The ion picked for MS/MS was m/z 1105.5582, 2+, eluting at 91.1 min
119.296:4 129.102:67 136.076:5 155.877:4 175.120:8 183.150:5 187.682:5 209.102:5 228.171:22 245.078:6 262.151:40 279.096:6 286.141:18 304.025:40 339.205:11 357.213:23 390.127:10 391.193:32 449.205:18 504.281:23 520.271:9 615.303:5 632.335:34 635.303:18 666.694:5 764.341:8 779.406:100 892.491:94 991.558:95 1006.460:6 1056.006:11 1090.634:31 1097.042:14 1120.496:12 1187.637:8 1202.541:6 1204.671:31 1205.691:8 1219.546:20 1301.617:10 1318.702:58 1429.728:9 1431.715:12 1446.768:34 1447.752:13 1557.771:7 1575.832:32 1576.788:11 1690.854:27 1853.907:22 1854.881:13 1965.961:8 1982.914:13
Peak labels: y1 +R = 175.120 | y2 +S = 262.151 | y3 +E = 391.193 | y4 +I = 504.281 | y5 +Q = 632.335 | y6 +F = 779.406 | y7 +I = 892.491 | y8 +V = 991.558 | y9 +V = 1090.634 | y10 +N = 1204.671 | y11 +N = 1318.702 | y12 +Q = 1446.768 | y13 +E = 1575.832 | y14 +D = 1690.854 | y15 +Y = 1853.907 | y16 +E = 1982.914 | y17++ +K = 1056.006 | b2 +VK = 228.171 | b3 +E = 357.213 | b4 +Y = 520.271 | b5 +D = 635.303 | b6 +E = 764.341 | b8 +QN = 1006.460 | b9 +N = 1120.496 | b10 +V = 1219.546 | b12 +VI = 1431.715 | y5-NH3 = 615.303 | y10-NH3 = 1187.637 | y12-NH3 = 1429.728 | b3-H2O = 339.205 | b10-NH3 = 1202.541 | b11-NH3 = 1301.617 | prec-NH3++ = 1097.042 | internal DE = 245.078 | internal YD = 279.096 | imm. Y = 136.076
Sequence: VKEYDEQNNVVIFQIESR, high
Error: +0.2 ppm
Cleavages seen: 17 of 17
Protein match: Periplasmic protein (HCBAA847_1243, A0AAI8MNH4)
Protein positions: 159-176
Neutral mass: 2209.102 Da

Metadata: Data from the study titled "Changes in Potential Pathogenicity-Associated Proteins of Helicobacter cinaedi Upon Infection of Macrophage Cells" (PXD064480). The sample derives from Helicobacter cinaedi CCUG 18818 = ATCC BAA-847. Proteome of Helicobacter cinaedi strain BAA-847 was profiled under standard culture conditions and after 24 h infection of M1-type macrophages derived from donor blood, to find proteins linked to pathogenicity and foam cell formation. Conditions of this sample: strain: ATCC BAA-847. Digestion protease: trypsin. The experiment used Q Exactive HF as its mass spectrometer.